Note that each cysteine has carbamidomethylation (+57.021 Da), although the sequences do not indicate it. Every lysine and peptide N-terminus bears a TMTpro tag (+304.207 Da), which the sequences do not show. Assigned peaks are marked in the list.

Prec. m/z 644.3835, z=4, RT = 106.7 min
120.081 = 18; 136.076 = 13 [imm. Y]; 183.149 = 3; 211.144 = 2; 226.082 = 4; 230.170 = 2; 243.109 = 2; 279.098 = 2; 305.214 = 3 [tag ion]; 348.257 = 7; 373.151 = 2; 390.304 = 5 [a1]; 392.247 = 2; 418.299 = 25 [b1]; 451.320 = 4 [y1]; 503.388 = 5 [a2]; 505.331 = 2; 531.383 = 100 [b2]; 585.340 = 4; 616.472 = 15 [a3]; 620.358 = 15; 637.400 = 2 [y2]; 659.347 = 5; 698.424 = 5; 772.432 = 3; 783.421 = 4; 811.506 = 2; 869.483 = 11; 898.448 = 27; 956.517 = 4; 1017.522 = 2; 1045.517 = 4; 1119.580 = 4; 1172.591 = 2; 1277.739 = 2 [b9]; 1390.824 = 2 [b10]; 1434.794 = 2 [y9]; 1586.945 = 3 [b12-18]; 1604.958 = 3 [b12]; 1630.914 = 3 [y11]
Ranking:
* LLIVSNPVDILTYVAWK with a sodium ion in place of a proton (+21.982 Da) (unlocalised): 75%
* IIIVSNPVDILTYVAWK and a sodium ion in place of a proton (+21.982 Da), position not fixed by the fragments: 10%
Leucine and isoleucine cannot be told apart here.
Measured neutral mass: 2573.505 Da

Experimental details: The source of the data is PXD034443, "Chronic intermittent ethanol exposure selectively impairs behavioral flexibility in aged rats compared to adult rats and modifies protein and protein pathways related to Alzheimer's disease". Biological source: Rattus norvegicus. The sample: material: hippocampus; time: aged (70 weeks old at start); tmt mix: ethanol gavage and water gavage rats; fraction: 7. Protease for the digest: trypsin. Acquisition was done on Q Exactive HF.